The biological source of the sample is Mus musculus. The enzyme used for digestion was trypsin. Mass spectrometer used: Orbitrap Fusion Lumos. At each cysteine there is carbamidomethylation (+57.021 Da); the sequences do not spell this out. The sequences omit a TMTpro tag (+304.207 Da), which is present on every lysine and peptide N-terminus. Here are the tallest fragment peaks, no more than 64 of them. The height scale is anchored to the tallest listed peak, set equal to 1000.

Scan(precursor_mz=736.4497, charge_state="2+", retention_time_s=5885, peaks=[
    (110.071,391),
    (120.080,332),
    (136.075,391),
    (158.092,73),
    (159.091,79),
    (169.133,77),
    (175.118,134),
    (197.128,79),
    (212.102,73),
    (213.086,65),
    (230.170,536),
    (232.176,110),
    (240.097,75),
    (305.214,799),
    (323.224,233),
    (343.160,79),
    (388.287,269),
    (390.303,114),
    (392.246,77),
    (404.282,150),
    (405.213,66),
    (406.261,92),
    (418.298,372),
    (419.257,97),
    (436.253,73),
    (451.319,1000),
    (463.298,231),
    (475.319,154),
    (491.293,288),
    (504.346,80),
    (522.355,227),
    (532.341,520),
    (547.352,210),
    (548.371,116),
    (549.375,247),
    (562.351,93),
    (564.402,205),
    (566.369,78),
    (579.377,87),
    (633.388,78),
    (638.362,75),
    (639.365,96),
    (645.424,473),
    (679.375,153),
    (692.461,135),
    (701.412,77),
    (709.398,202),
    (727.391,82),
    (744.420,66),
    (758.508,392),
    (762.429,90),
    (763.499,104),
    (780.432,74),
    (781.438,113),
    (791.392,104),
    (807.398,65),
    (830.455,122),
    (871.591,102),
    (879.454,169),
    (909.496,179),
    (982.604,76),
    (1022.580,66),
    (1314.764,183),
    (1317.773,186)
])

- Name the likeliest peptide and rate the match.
  1. WFAAQLK (confidence 98%)

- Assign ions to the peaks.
  120.080 Imm-F | 159.091 Imm-W | 305.214 intact tag | 451.319 y1 | 463.298 a1 | 491.293 b1 | 564.402 y2 | 638.362 b2 | 692.461 y3 | 709.398 b3 | 762.429 b4-H2O | 763.499 y4 | 780.432 b4